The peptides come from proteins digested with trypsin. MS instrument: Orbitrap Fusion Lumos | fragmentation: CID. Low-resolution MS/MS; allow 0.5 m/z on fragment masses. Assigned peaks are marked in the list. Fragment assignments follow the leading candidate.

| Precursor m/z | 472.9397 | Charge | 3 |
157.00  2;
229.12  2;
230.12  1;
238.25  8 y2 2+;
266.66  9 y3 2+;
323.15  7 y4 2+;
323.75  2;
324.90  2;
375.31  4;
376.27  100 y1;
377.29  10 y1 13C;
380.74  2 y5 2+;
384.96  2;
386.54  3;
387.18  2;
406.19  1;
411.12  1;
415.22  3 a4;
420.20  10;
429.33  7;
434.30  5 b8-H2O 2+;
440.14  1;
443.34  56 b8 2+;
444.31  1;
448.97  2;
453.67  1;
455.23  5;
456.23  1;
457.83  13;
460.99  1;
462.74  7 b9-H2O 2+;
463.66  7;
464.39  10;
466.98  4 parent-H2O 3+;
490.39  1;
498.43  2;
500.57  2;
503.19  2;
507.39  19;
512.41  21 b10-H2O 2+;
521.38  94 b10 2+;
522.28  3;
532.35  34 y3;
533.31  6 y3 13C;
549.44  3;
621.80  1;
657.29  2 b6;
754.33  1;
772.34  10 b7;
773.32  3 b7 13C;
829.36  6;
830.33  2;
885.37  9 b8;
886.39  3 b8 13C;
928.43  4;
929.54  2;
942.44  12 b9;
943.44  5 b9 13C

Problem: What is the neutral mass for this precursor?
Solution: The neutral mass is 1415.797 Da, from (m/z − 1.00728) × 3.

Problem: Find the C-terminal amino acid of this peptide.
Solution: Lysine, written K.

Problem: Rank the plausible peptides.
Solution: GFHTTIDIGVK[TMT6plex]
Confidence: confident, 99%
Competing matches: none close

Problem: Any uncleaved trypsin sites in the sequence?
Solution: No missed sites.

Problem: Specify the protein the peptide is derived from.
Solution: Calponin-3 (CNN3, Q15417), residues 133 to 143.

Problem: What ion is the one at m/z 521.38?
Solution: The ion at m/z 521.38 is b10 2+, corresponding to the first 10 residues (GFHTTIDIGV), charge 2+.